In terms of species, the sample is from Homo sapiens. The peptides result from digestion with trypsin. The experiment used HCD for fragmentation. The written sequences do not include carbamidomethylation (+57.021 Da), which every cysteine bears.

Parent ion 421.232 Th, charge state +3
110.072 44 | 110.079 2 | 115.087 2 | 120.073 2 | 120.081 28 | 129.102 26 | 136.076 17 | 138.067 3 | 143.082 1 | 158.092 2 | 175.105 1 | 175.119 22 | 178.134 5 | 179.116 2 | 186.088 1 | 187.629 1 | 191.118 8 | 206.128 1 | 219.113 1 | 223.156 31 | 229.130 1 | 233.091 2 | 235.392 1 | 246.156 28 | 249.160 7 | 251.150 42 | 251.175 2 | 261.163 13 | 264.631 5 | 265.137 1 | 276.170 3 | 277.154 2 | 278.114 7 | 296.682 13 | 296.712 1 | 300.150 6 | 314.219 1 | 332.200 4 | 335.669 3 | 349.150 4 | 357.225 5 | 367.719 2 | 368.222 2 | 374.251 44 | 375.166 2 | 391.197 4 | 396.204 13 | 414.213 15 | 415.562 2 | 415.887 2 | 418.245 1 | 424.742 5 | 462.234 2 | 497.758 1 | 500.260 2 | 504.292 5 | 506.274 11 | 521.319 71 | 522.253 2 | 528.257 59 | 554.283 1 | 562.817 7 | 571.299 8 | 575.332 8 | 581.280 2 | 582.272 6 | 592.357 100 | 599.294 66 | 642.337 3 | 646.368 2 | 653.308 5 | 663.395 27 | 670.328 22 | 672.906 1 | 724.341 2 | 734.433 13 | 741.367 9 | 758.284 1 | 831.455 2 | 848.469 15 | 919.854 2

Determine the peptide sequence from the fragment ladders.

At charge 3+, a precursor m/z of 421.232 gives a neutral mass of 1260.674 Da.

y-ion ladder, read starting at the C-terminus, from H2O plus a proton (19.018):
y1 175.119: +156.101 = R
y2 246.156: +71.037 = A
y3 374.251: +128.095 = K
y4 521.319: +147.068 = F
y5 592.357: +71.038 = A
y6 663.395: +71.038 = A
y7 734.433: +71.038 = A
y8 848.469: +114.036 = N
Going from the last y ion to the whole peptide (MH+): 413.21 = unidentified residues

b series (read from the N-terminus; start 1.007, a proton):
b2 251.150: +250.143 = possibly H + L/I
b3 414.213: +163.063 = Y
b4 528.257: +114.044 = N
b5 599.294: +71.037 = A
b6 670.328: +71.034 = A
b7 741.367: +71.039 = A

The steps fix <250.143>YNAAAFKAR, where a mass stands for residues that they leave open.

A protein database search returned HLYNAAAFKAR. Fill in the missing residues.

HL accounts for the 250.143 gap (calc. 250.143).
Calculated mass 1260.673 Da; observed 1260.674 Da.

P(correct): 0.99
Ions assigned:
  175.119 y1+ +R
  246.156 y2+ +A
  374.251 y3+ +K
  187.629 y3++
  521.319 y4+ +F
  261.163 y4++
  592.357 y5+ +A
  296.682 y5++
  663.395 y6+ +A
  332.200 y6++
  734.433 y7+ +A
  367.719 y7++
  848.469 y8+ +N
  424.742 y8++
  506.274 y9++ +Y
  562.817 y10++ +L
  251.150 b2+ +HL
  414.213 b3+ +Y
  528.257 b4+ +N
  264.631 b4++
  599.294 b5+ +A
  300.150 b5++
  670.328 b6+ +A
  335.669 b6++
  741.367 b7+ +A
  158.092 y1-NH3+
  229.130 y2-NH3+
  357.225 y3-NH3+
  179.116 y3-NH3++
  504.292 y4-NH3+
  575.332 y5-NH3+
  646.368 y6-NH3+
  831.455 y8-NH3+
  497.758 y9-NH3++
  396.204 b3-H2O+
  581.280 b5-H2O+
  582.272 b5-NH3+
  653.308 b6-NH3+
  724.341 b7-NH3+
  500.260 b9-NH3++
  223.156 a2+
  571.299 a5+
  642.337 a6+
  115.087 int. AA-CO
  143.082 int. AA
  186.088 int. NA
  191.118 int. AF-CO
  219.113 int. AF
  249.160 int. LY-CO
  276.170 int. FK
  277.154 int. LY
  278.114 int. YN
  349.150 int. YNA
  391.197 int. LYN
  418.245 int. AAFK
  462.234 int. LYNA
  110.072 immonium H
  120.081 immonium F
  136.076 immonium Y